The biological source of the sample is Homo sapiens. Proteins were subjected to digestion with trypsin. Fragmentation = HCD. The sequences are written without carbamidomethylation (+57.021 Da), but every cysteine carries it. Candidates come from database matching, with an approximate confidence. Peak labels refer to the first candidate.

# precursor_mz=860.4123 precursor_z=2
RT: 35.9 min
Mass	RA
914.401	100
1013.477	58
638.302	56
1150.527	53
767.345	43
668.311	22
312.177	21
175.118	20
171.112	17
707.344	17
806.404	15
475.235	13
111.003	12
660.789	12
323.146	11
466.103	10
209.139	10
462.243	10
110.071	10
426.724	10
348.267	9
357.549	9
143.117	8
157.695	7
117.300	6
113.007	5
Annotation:
| m/z | ion |
|---|---|
| 175.118 | y1 |
| 312.177 | y2 |
| 475.235 | y3 |
| 638.302 | y4 |
| 767.345 | y5 |
| 914.401 | y6 |
| 1013.477 | y7 |
| 1150.527 | y8 |
| 668.311 | y10(2+) |
| 171.112 | b2 |
| 707.344 | b7 |
| 806.404 | b8 |
| 143.117 | a2 |
| 323.146 | internal-GQH |
| 110.071 | H immonium |
Top hit: VAVDGQHVFEYYHR
Confidence: 0.99
Mods: none
Chemical formula: C79H110N22O22
Theoretical neutral mass: 1718.8165 Da
Precursor mass error: -3.8 ppm
Measured neutral mass: 1718.810 Da